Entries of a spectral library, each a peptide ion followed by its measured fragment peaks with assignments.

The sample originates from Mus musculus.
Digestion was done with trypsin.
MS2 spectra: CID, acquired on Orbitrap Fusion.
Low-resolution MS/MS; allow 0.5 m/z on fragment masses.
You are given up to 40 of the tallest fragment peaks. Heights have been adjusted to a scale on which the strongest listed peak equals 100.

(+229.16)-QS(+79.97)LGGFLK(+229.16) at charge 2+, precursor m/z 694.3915
(358.33,1)
(376.26,2) [y1]
(427.26,3) [b2-H3PO4]
(489.22,1)
(491.35,2)
(540.33,3) [b3-H3PO4]
(597.47,1)
(603.97,1)
(636.45,4) [y3]
(637.34,1) [y3 isotope]
(645.57,100) [parent-H3PO4++]
(654.45,7) [b5-H3PO4]
(661.81,4)
(665.38,5)
(669.87,6)
(670.71,2)
(673.71,2)
(674.77,2)
(678.04,3)
(678.94,4)
(681.77,1)
(685.42,3) [parent-H2O++]
(717.33,1)
(735.84,1)
(750.50,4) [y5]
(757.46,1)
(863.50,3) [y6]
Confidence: high

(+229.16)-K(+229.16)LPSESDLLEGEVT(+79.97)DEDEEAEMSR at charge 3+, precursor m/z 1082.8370
(608.30,14) [b7++]
(609.05,3)
(664.69,3)
(721.12,6)
(722.36,5)
(772.08,4)
(785.85,14) [b10++]
(814.69,7) [b11++]
(865.20,4)
(876.88,4)
(878.79,11) [b12++]
(879.72,5)
(928.59,11) [b13++]
(966.40,4) [y8]
(970.00,4) [b14-H3PO4++]
(970.81,4)
(1017.48,8)
(1027.48,6) [b15-H3PO4++]
(1028.30,4)
(1043.85,6)
(1044.73,5)
(1045.72,3)
(1050.30,100) [parent-H3PO4+++]
(1051.54,3)
(1058.22,5)
(1061.43,4)
(1092.12,4) [b16-H3PO4++]
(1157.02,4)
(1190.27,4)
(1200.33,4)
(1210.32,7) [y10]
(1211.69,4)
(1214.86,3)
(1278.60,3) [b19-H3PO4++]
(1281.88,3)
(1293.50,9) [y11-H3PO4]
(1314.77,4)
(1328.16,4)
(1392.54,6) [y12-H3PO4]
(1578.82,3)
Confidence: high